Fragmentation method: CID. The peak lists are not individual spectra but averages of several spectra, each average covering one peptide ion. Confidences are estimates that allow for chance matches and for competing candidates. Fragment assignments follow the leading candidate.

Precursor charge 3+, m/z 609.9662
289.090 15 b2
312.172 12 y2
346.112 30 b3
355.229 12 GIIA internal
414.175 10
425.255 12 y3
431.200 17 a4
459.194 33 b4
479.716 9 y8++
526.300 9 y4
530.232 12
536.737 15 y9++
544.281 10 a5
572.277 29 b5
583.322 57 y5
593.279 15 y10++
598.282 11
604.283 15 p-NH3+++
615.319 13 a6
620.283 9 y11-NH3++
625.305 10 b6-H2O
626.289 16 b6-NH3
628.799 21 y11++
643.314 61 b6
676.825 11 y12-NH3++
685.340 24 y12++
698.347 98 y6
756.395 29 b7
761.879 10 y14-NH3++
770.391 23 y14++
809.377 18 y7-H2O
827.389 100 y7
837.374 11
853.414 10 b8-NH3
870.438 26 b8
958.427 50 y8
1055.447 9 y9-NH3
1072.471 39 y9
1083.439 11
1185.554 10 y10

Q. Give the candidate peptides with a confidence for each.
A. C(cam)QGIIALNMEDGTLHR (99%)

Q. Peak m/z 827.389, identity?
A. The peak at m/z 827.389 belongs to y7, i.e. the last 7 residues (EDGTLHR), charge 1+.